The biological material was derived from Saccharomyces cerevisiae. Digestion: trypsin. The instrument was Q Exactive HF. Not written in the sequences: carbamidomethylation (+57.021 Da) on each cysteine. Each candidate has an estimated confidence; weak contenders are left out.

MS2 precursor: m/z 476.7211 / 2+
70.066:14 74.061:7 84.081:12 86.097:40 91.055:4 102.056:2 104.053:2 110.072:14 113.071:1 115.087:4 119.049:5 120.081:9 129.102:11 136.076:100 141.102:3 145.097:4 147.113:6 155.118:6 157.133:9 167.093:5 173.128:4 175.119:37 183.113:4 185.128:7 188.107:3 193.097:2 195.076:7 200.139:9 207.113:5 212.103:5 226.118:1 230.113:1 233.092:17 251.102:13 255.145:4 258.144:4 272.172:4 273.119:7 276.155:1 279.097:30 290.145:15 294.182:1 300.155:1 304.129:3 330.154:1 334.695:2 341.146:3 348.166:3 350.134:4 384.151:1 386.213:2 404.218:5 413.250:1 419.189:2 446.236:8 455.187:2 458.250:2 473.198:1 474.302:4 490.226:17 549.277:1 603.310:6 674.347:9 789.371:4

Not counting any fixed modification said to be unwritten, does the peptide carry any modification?
None.

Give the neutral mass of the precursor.
Computed: 951.428 Da. Method: (m/z − 1.00728) × 2.

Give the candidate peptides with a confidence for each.
- YDALAEDR, probability 0.99

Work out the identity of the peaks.
| m/z | ion |
|---|---|
| 175.119 | y_1 |
| 290.145 | y_2 |
| 419.189 | y_3 |
| 490.226 | y_4 |
| 603.310 | y_5 |
| 674.347 | y_6 |
| 789.371 | y_7 |
| 279.097 | b_2 |
| 350.134 | b_3 |
| 273.119 | y_2-NH3 |
| 473.198 | y_4-NH3 |
| 251.102 | a_2 |
| 157.133 | internal-AL-CO |
| 185.128 | internal-AL |
| 300.155 | internal-DAL |
| 86.097 | Imm-L/I |
| 102.056 | Imm-E |
| 136.076 | Imm-Y |